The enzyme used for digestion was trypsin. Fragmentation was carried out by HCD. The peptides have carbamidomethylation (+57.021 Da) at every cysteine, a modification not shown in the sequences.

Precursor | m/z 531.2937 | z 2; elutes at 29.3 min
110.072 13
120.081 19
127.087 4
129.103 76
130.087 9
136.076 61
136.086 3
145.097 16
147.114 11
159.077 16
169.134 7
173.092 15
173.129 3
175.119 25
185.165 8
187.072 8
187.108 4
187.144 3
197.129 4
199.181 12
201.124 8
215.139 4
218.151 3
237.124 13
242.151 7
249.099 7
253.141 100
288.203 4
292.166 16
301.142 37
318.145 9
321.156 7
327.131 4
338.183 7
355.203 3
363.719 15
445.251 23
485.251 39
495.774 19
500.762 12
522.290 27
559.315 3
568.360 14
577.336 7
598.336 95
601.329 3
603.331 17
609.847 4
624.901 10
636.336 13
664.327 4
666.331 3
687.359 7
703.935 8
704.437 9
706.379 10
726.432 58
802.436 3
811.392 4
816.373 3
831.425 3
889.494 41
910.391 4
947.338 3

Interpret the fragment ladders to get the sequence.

The 2+ precursor at m/z 531.2937 corresponds to a neutral mass of 1060.573 Da.

y series, reading in from the C-terminus, initial value water plus a proton (19.018):
y1 175.119: +156.101 = R
y2 338.183: +163.064 = Y
y3 485.251: +147.068 = F
y4 598.336: +113.085 = L/I
y5 726.432: +128.096 = K
y6 889.494: +163.062 = Y
Delta (MH+ - last y): 172.09 = a mass that would fit A + T

In the b series, reading runs from the N-terminus and begins at a proton (1.007):
b2 173.092: +172.085 = a mass that would fit A + T
b 577.336: +404.244 = residues not identified by this step
Remainder from the last b ion to MH+ minus water: 466.23 = residues not identified by this step

What the steps support is <172.085>YKLFYR; they leave the rest open. Any L could be I.

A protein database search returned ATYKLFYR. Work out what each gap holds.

172.085 = AT (calculated 172.085)
The whole peptide comes to 1060.571 Da, against 1060.573 measured.

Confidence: confident, 99%
Fragment matches:
598.336	y4
136.076	Y immonium
726.432	y5
889.494	y6
485.251	y3
522.290	precursor-H2O++
175.119	y1
445.251	y6++
120.081	F immonium
495.774	y7++
292.166	internal-YK
145.097	a2
363.719	y5++
173.092	b2
318.145	b3-H2O
338.183	y2
577.336	b5
321.156	y2-NH3
355.203	y5-NH3++